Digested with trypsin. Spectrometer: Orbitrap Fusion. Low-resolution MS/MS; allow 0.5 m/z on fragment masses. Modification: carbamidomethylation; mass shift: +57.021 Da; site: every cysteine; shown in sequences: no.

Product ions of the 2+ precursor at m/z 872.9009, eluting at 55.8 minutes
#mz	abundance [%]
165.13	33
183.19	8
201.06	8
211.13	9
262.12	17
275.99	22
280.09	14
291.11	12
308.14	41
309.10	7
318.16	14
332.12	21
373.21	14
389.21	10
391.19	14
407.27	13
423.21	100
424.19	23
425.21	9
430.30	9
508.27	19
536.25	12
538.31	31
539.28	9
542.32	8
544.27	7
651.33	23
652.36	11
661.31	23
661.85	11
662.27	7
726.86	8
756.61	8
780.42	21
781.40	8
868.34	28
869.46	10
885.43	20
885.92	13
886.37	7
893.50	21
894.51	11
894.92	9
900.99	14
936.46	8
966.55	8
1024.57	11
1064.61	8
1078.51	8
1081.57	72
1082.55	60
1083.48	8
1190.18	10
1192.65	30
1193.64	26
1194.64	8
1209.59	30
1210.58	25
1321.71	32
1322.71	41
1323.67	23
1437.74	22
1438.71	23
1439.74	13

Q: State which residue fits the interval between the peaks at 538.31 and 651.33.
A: Difference 113.02, in line with leucine or isoleucine (L/I) (residue mass 113.08).

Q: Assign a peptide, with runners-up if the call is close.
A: FCDIQGMLELFEDK (confidence 0.99)

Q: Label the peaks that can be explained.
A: b(3) (423.21) | y(9) (1081.57) | y(9) M+1 (1082.55) | y(11) (1322.71) | b(2) (308.14) | y(4) (538.31) | y(10) (1209.59) | y(10) M+1 (1210.58) | y(11) M+1 (1323.67) | b(3) M+1 (424.19) | y(12) M+1 (1438.71) | y(5) (651.33) | y(12) (1437.74) | y(6) (780.42) | y(7) (893.50) | a(4) (508.27) | y(2) (262.12) | y(3)-H2O (373.21) | y(3) (391.19) | a(2) (280.09) | b(4) (536.25) | y(8) (1024.57) | y(11)++ (661.85) | y(7) M+1 (894.51) | y(5) M+1 (652.36) | y(4) M+1 (539.28) | y(6) M+1 (781.40)

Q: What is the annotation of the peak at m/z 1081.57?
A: m/z 1081.57, ion y(9), the last 9 residues (GMLELFEDK), charge 1+.

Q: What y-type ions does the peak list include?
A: y2, y3, y4, y5, y6, y7, y8, y9, y10, y11 and y12.

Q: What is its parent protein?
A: Radical SAM domain protein (Nmar_0115, A9A154), residues 383 to 396.

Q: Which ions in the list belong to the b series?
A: b2, b3 and b4.